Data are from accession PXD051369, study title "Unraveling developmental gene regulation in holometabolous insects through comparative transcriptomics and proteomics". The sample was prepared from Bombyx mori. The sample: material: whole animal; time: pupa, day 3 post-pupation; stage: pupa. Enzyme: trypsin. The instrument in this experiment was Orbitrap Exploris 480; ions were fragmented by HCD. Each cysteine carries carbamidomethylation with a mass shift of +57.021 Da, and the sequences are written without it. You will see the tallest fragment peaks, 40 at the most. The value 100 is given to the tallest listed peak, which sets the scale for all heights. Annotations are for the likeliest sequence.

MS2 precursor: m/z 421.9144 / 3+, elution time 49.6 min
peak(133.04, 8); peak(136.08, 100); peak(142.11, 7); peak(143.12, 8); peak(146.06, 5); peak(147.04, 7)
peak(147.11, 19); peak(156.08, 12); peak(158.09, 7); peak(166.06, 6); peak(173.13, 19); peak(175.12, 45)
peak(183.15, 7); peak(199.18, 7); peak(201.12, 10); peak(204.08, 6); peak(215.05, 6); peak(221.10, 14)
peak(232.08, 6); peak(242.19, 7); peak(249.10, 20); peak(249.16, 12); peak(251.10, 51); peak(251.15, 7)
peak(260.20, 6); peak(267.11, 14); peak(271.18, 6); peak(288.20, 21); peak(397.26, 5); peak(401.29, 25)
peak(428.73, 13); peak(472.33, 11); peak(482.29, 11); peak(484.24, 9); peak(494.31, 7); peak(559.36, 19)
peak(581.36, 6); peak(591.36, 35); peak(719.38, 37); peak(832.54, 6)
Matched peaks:
147.11	y1+ +K
260.20	y2+ +L
397.26	y3+ +H
494.31	y4+ +P
591.36	y5+ +P
832.54	y7+ +LK
232.08	b2+ +AC
242.19	y2-H2O+
204.08	a2+
133.04	immonium C(cam)
Candidate: ACSILKPPHLK, probability 90%
Precursor error: +3.5 ppm; Explained intensity: 17%; Bond coverage: 7 of 10; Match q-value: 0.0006; From protein: Cytosol aminopeptidase domain-containing protein (101742623, A0A8R1WH99); Taxon: Bombyx mori; Precursor neutral mass: 1262.721 Da